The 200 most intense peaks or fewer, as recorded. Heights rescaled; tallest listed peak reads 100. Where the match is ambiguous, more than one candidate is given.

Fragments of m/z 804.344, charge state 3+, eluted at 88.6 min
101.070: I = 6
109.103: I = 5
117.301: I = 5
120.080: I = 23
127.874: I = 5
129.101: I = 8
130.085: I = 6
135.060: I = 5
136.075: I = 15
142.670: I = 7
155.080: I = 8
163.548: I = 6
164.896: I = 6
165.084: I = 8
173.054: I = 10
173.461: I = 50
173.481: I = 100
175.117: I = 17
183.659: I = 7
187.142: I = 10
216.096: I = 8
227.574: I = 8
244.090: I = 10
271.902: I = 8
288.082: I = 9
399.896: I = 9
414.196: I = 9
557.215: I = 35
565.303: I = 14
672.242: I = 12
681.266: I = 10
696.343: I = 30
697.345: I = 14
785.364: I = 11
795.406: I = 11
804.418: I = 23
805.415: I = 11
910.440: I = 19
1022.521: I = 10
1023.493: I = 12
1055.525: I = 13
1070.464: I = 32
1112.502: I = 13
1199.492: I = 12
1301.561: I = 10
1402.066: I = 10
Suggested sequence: DGDPGTEGDPGLTEC[Carbamidomethyl]DVMNYIR, probability 0.90
PTMs: carbamidomethylation on C15
Intensity explained: 33%
Cleavages seen: 9 of 21
From protein: Phosphorylase b kinase regulatory subunit (ROHU_015029, A0A498NR97)
Residues: 552-573
Species: Labeo rohita
Observed mass: 2410.010 Da
Peak identities: 136.075 (imm(Y)), 173.054 (b2), 175.117 (y1), 288.082 (b3), 557.215 (internal PGTEGD), 565.303 (y4), 672.242 (b7), 696.343 (y5), 697.345 (y5 isotope), 795.406 (y6), 910.440 (y7), 1070.464 (y8)

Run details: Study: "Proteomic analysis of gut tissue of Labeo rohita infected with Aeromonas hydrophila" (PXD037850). The sample comes from Labeo rohita. Experimental condition: material: intestine tissue; treatment: vehicle (PBS injection); time: 48 hours post infection. Peptides were generated by digestion with trypsin. Spectra were acquired by HCD fragmentation; the instrument was Orbitrap Fusion.